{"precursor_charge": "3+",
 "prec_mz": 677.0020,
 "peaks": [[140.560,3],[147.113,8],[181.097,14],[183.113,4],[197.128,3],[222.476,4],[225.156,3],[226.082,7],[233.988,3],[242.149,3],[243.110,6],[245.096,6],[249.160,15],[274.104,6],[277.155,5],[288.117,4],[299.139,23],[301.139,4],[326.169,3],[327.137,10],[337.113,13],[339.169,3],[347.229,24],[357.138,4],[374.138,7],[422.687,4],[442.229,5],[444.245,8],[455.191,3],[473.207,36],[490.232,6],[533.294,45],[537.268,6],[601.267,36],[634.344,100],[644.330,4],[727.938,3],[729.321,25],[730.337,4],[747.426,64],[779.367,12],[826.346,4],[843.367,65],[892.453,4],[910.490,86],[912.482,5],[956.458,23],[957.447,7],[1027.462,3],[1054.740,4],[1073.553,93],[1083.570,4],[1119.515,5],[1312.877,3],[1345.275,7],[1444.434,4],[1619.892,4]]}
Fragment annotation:
- 147.113: y1 +K
- 347.229: y3 +SL
- 533.294: y5 +GE
- 634.344: y6 +T
- 747.426: y7 +I
- 910.490: y8 +Y
- 1073.553: y9 +Y
- 245.096: b2 +M[+15.9949]P
- 374.138: b3 +E
- 473.207: b4 +V
- 601.267: b5 +Q
- 729.321: b6 +Q
- 843.367: b7 +N
- 956.458: b8 +I
- 1119.515: b9 +Y
- 181.097: b2-CH4SO
- 537.268: b5-CH4SO
- 779.367: b7-CH4SO
- 826.346: b7-NH3
- 892.453: b8-CH4SO
- 243.110: int(QN)
- 249.160: int(IY-CO)
- 274.104: int(GES)
- 277.155: int(IY)
- 299.139: int(YY-CO)
- 326.169: int(PEV)
- 327.137: int(YY)
Plausible peptides:
1. M[+15.9949]PEVQQNIYYITGESLK - almost certain
Modified residues: oxidation on M1 | Chemical formula: C90H141N21O30S | Error: -1.6 ppm | Share of listed intensity explained: 84% | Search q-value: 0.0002

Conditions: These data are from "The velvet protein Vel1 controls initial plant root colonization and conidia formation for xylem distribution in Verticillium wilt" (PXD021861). The sample was obtained from Verticillium dahliae JR2. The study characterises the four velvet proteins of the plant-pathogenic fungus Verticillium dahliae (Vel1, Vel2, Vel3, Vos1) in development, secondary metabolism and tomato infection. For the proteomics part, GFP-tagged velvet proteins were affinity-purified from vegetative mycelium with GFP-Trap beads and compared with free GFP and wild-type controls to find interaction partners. Recorded for this sample: strain: JR2; material: mycelium; medium: potato dextrose medium; time: 72 h growth; extract: GFP-Trap affinity pull-down. The proteins had been digested by trypsin. Source instrument: Q Exactive HF. Fragment m/z values are singly charged equivalents where a charge could be assigned, and as recorded otherwise.